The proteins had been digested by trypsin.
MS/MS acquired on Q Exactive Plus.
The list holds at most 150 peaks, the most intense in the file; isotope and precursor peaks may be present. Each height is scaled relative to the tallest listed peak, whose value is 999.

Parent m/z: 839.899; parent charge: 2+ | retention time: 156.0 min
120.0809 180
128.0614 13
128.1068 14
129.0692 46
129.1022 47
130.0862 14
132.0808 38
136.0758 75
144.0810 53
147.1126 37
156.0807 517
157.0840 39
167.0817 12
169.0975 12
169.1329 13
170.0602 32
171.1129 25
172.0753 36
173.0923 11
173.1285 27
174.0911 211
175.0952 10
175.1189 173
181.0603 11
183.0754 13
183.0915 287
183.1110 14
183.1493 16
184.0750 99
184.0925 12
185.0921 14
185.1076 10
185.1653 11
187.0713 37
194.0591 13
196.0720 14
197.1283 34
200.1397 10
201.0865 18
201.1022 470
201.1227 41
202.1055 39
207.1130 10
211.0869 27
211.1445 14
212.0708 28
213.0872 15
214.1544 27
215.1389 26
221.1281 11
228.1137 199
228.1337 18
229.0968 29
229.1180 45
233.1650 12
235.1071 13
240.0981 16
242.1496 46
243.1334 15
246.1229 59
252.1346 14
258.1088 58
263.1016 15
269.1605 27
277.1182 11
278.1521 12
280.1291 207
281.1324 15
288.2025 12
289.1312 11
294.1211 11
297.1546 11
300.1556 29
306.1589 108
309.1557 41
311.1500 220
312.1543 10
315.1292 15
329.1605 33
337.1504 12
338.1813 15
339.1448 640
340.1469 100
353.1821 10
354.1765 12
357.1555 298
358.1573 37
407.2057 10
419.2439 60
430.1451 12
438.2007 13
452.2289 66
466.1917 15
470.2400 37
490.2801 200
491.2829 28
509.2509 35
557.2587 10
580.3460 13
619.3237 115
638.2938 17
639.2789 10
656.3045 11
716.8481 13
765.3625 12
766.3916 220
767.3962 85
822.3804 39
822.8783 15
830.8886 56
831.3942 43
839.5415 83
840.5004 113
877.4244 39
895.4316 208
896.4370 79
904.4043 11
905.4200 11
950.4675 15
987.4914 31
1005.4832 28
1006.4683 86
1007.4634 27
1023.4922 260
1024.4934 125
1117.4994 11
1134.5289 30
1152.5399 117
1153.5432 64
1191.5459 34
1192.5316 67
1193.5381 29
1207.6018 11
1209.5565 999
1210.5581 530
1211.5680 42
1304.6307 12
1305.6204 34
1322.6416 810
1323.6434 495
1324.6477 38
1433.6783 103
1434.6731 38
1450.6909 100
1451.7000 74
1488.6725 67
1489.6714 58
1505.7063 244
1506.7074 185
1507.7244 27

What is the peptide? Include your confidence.
* (ac)-WQIGEQEFEALMR - highly likely, 85%

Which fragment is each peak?
1209.5565 [y10] | 1322.6416 [y11] | 339.1448 [b2-H2O] | 1210.5581 [y10 isotope] | 1323.6434 [y11 isotope] | 201.1022 [a1] | 357.1555 [b2] | 1023.4922 [y8] | 766.3916 [y6] | 895.4316 [y7] | 490.2801 [y4] | 120.0809 [imm(F)] | 175.1189 [y1] | 1024.4934 [y8 isotope] | 1152.5399 [y9] | 619.3237 [y5] | 306.1589 [y2] | 1433.6783 [y12-NH3] | 340.1469 [b2-H2O isotope] | 1450.6909 [y12] | 1006.4683 [y8-NH3] | 767.3962 [y6 isotope] | 896.4370 [y7 isotope] | 1451.7000 [y12 isotope] | 1192.5316 [y10-NH3] | 452.2289 [b3-H2O] | 1153.5432 [y9 isotope] | 419.2439 [y3] | 258.1088 [internal EQ] | 830.8886 [precursor-H2O(2+)] | 242.1496 [internal QI] | 831.3942 [precursor-H2O(2+) isotope] | 1211.5680 [y10 2nd isotope] | 202.1055 [a1 isotope] | 877.4244 [y7-H2O] | 1434.6731 [y12-NH3 isotope] | 1324.6477 [y11 2nd isotope] | 358.1573 [b2 isotope] | 187.0713 [internal GE] | 470.2400 [b3] | 509.2509 [b4-H2O] | 1191.5459 [y10-H2O] | 1305.6204 [y11-NH3] | 329.1605 [a2] | 1134.5289 [y9-H2O] | 300.1556 [internal IGE] | 1193.5381 [y10-NH3 isotope] | 229.0968 [b1] | 1005.4832 [y8-H2O] | 491.2829 [y4 isotope] | 214.1544 [internal QI-CO] | 1007.4634 [y8-NH3 isotope] | 171.1129 [internal IG] | 201.0865 [internal EA] | 638.2938 [b5-H2O] | 240.0981 [internal EQ-H2O] | 315.1292 [internal GEQ] | 716.8481 [y12-H2O(2+)] | 183.0754 [internal EA-H2O] | 1304.6307 [y11-H2O] | 656.3045 [b5] | 173.0923 [internal EA-CO] | 277.1182 [internal EF] | 289.1312 [y2-NH3] | 639.2789 [b5-NH3]